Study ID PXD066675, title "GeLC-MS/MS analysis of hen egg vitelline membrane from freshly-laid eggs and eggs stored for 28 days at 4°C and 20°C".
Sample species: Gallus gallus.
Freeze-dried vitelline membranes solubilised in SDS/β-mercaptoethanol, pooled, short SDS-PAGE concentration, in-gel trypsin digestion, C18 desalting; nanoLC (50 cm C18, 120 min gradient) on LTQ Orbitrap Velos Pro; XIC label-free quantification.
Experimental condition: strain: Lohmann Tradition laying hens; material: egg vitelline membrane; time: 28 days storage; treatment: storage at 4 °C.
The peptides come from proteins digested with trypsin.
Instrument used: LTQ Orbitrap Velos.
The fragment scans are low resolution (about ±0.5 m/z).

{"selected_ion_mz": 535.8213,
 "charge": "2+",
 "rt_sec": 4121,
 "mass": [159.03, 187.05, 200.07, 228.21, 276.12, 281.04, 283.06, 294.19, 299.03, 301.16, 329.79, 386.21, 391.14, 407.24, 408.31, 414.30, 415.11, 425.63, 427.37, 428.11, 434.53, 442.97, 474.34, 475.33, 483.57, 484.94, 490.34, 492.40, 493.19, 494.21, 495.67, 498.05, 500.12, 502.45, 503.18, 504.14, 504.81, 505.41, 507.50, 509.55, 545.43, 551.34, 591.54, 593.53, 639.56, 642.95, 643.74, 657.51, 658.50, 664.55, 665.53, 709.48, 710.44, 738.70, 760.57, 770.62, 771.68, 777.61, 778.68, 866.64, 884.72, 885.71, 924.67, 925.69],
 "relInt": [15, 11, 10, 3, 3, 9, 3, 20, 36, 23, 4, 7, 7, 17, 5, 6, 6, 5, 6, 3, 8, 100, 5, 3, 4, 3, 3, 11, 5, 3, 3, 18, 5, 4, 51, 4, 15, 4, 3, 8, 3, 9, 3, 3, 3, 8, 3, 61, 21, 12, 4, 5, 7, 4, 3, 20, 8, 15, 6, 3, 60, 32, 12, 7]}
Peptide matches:
- SVNIHLLFK | near certain, 99%
PTMs: none
Theoretical neutral mass: 1069.6284 Da
Mass error: -0.3 ppm
Intensity explained: 62%
Backbone bonds with an ion: 8 of 8
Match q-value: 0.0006
Stretches of unproven order: none
Ion assignments: 442.97 y7 2+; 657.51 y5; 884.72 y7; 885.71 y7 M+1; 301.16 b3; 658.50 y5 M+1; 294.19 y2; 770.62 y6; 407.24 y3; 159.03 a2; 777.61 b7; 924.67 b8; 664.55 b6; 187.05 b2; 492.40 y8 2+; 551.34 b5; 771.68 y6 M+1; 925.69 b8 M+1; 414.30 b4; 778.68 b7 M+1; 408.31 y3 M+1; 665.53 b6 M+1; 760.57 b7-NH3